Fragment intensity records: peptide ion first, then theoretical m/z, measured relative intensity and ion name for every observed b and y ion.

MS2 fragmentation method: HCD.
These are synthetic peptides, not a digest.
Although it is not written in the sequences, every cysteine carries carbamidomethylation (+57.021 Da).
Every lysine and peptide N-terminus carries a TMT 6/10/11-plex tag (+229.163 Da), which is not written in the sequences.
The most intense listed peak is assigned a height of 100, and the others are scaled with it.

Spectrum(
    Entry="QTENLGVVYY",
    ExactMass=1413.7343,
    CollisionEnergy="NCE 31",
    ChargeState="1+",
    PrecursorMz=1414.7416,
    peakList=[(345.145, 2, "y2"), (358.229, 18, "b1"), (459.276, 12, "b2"), (588.319, 25, "b3"), (702.362, 61, "b4"), (815.446, 48, "b5"), (872.468, 95, "b6"), (971.536, 100, "b7"), (1070.604, 63, "b8"), (1233.668, 18, "b9")]
)

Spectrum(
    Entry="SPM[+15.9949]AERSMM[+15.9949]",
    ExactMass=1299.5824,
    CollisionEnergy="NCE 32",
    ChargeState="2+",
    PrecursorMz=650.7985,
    peakList=[(166.053, 33, "y1"), (297.094, 9, "y2"), (317.202, 100, "b1"), (384.126, 5, "y3"), (492.701, 9, "y8²⁺"), (502.755, 10, "b7²⁺"), (540.227, 6, "y4"), (561.290, 8, "b3"), (568.276, 53, "b8²⁺"), (632.328, 8, "b4"), (740.307, 8, "y6"), (761.370, 21, "b5"), (984.395, 36, "y8")]
)

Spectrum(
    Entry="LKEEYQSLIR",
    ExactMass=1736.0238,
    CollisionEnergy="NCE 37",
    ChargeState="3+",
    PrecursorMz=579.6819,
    peakList=[(175.119, 86, "y1"), (288.203, 10, "y2"), (343.254, 14, "b1"), (350.760, 9, "b2²⁺"), (401.287, 13, "y3"), (415.281, 22, "b3²⁺"), (479.802, 44, "b4²⁺"), (488.319, 11, "y4"), (561.334, 33, "b5²⁺"), (616.378, 11, "y5"), (625.363, 57, "b6²⁺"), (668.879, 100, "b7²⁺"), (697.896, 23, "y9²⁺"), (725.421, 34, "b8²⁺"), (779.441, 24, "y6"), (781.963, 30, "b9²⁺"), (908.484, 15, "y7"), (958.597, 2, "b4"), (1037.526, 12, "y8"), (1121.661, 2, "b5"), (1249.719, 2, "b6"), (1336.751, 2, "b7")]
)

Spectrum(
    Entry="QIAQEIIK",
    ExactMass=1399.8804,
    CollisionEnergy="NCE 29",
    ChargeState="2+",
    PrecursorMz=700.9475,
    peakList=[(358.229, 100, "b1"), (376.276, 99, "y1"), (471.313, 81, "b2"), (489.360, 54, "y2"), (542.350, 59, "b3"), (602.444, 47, "y3"), (670.409, 36, "b4"), (731.486, 43, "y4"), (799.451, 59, "b5"), (859.545, 38, "y5"), (912.535, 50, "b6"), (930.582, 80, "y6"), (1025.619, 52, "b7"), (1043.666, 62, "y7")]
)

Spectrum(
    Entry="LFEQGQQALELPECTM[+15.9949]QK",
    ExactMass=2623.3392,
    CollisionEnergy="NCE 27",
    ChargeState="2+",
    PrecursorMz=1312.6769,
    peakList=[(343.254, 14, "b1"), (376.276, 16, "y1"), (490.323, 8, "b2"), (504.334, 11, "y2"), (619.365, 22, "b3"), (651.370, 5, "y3"), (747.424, 24, "b4"), (752.417, 5, "y4"), (804.445, 8, "b5"), (912.448, 14, "y5"), (932.504, 22, "b6"), (1041.491, 3, "y6"), (1060.562, 30, "b7"), (1131.600, 27, "b8"), (1138.543, 100, "y7"), (1244.684, 30, "b9"), (1251.627, 32, "y8"), (1373.726, 41, "b10"), (1380.670, 16, "y9"), (1486.810, 51, "b11"), (1493.754, 8, "y10"), (1564.791, 5, "y11")]
)

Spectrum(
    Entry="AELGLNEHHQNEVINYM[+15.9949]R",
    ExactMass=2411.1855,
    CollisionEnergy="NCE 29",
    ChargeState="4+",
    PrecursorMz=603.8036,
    peakList=[(175.119, 21, "y1"), (322.154, 6, "y2"), (430.250, 18, "b2"), (453.572, 6, "b10³⁺"), (485.218, 19, "y3"), (491.586, 46, "b11³⁺"), (534.601, 100, "b12³⁺"), (543.334, 8, "b3"), (547.296, 14, "b8²⁺"), (567.623, 22, "b13³⁺"), (599.261, 64, "y4"), (600.355, 66, "b4"), (615.825, 18, "b9²⁺"), (679.854, 23, "b10²⁺"), (712.345, 70, "y5"), (713.440, 10, "b5"), (736.876, 21, "b11²⁺"), (793.362, 11, "y12²⁺"), (801.397, 86, "b12²⁺"), (811.413, 14, "y6"), (850.384, 13, "y13²⁺"), (850.931, 37, "b13²⁺"), (940.456, 5, "y7"), (956.525, 9, "b7"), (1093.584, 14, "b8")]
)

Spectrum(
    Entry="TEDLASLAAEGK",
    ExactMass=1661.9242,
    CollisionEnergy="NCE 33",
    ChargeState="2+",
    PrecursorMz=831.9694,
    peakList=[(331.218, 22, "b1"), (376.276, 18, "y1"), (433.297, 68, "y2"), (460.260, 21, "b2"), (562.340, 24, "y3"), (575.287, 100, "b3"), (633.377, 32, "y4"), (688.371, 26, "b4"), (704.414, 35, "y5"), (759.409, 29, "b5"), (817.498, 17, "y6"), (846.441, 24, "b6"), (904.530, 23, "y7"), (959.525, 15, "b7"), (975.567, 17, "y8"), (1030.562, 16, "b8"), (1088.651, 23, "y9"), (1101.599, 7, "b9"), (1203.678, 6, "y10"), (1230.641, 10, "b10"), (1287.663, 2, "b11"), (1332.721, 4, "y11")]
)

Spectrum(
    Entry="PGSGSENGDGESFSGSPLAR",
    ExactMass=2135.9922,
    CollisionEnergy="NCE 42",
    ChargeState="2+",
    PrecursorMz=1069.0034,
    peakList=[(175.119, 100, "y1"), (246.156, 16, "y2"), (384.244, 31, "b2"), (456.293, 52, "y4"), (471.276, 35, "b3"), (528.298, 23, "b4"), (543.325, 14, "y5"), (600.346, 21, "y6"), (615.330, 25, "b5"), (687.378, 12, "y7"), (744.373, 27, "b6"), (834.447, 9, "y8"), (858.415, 20, "b7"), (915.437, 11, "b8"), (921.479, 38, "y9"), (1030.464, 38, "b9"), (1050.521, 4, "y10"), (1087.485, 11, "b10"), (1107.543, 89, "y11"), (1216.528, 14, "b11"), (1222.570, 5, "y12"), (1303.560, 5, "b12"), (1393.634, 5, "y14")]
)